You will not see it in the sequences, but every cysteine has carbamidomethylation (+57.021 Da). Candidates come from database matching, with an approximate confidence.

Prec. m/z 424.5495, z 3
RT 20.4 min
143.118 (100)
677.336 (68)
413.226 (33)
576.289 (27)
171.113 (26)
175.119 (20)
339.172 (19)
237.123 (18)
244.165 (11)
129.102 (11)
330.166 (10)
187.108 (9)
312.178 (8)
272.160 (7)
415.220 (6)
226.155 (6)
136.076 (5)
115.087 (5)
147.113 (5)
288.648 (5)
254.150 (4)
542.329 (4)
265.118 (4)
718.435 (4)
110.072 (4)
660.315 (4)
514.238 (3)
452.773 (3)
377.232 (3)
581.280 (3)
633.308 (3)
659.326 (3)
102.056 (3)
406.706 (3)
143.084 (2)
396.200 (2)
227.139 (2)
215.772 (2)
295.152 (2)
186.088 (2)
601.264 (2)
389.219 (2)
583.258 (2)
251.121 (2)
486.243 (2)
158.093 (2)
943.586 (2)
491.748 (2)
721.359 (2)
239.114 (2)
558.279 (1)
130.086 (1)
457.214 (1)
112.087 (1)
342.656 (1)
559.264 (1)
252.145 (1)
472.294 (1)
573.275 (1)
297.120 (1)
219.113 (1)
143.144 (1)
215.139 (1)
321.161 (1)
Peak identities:
147.113	y1 +K
244.165	y2 +P
542.329	y5 +GQI
457.214	b5
514.238	b6 +G
601.264	b7 +S
129.102	y1-H2O
130.086	y1-NH3
226.155	y2-H2O
227.139	y2-NH3
583.258	b7-H2O
486.243	a6
573.275	a7
102.056	imm. E
112.087	imm. R-NH3
Best hit: GREGGGSEGQIPK, probability 0.90
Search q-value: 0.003

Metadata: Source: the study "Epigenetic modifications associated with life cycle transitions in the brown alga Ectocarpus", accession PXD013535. Sample origin: Ectocarpus siliculosus. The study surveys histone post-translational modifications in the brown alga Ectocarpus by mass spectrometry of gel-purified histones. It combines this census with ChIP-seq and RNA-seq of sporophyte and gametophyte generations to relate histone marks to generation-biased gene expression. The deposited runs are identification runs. Recorded for this sample: strain: Ec32; material: histones from isolated nuclei; extract: acid-extracted histones, SDS-PAGE gel band, protease digest. The proteins had been digested by trypsin. Note that the data were acquired on Q Exactive HF-X with HCD fragmentation.